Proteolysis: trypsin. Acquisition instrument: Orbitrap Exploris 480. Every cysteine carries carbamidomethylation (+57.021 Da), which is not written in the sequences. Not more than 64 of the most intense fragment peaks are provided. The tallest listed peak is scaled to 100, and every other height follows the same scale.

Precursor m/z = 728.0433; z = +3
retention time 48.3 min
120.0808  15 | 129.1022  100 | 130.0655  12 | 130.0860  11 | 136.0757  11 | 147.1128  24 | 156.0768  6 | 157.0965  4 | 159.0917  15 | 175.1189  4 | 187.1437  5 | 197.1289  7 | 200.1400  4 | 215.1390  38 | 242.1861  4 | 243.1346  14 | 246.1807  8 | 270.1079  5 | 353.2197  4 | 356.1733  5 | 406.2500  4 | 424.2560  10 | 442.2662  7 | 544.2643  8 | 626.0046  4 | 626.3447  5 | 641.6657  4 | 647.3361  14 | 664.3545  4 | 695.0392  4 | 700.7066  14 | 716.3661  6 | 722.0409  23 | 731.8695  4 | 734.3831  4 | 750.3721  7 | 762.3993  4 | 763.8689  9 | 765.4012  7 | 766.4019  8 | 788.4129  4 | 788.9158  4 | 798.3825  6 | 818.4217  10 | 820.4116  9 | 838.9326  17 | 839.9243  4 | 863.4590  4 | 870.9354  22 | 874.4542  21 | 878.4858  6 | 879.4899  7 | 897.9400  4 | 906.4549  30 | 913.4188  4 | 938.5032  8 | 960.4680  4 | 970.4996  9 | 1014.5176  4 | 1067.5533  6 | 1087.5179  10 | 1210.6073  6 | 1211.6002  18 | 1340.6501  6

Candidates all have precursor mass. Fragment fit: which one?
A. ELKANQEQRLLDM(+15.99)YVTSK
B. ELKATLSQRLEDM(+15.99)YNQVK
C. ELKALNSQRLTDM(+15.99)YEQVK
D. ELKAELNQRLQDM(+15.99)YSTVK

Choose B, ELKATLSQRLEDM(+15.99)YNQVK. b and y ion matches: 6 for A, 12 for B, 7 for C and 7 for D.

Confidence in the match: 0.99
Fragment matches: 129.10 is y1-H2O, 215.14 is a2, 906.45 is y15++, 147.11 is y1, 722.04 is prec-H2O+++, 870.94 is y14++, 874.45 is y15-CH4SO++, 838.93 is y14-CH4SO++, 243.13 is b2, 647.34 is y16+++, 136.08 is imm Y, 130.09 is y1-NH3, 424.26 is b4-H2O, 970.50 is y16++, 820.41 is y13++, 763.87 is y12++, 938.50 is y16-CH4SO++, 766.40 is b13++, 246.18 is y2, 442.27 is b4, 798.38 is y6, 788.92 is y13-CH4SO++ M+1, 731.87 is y12-CH4SO++, 897.94 is y15-NH3++, 734.38 is y6-CH4SO, 242.19 is LK internal, 788.41 is y13-CH4SO++, 960.47 is b16-NH3++, 353.22 is b3-H2O, 913.42 is y7, 200.14 is KA internal
Probable co-eluting peptide: IEGSGMLTTTDSIK, 2+, precursor 726.87. Ions: 664.35 is y6, 765.40 is y7, 878.49 is y8, 1210.61 is y12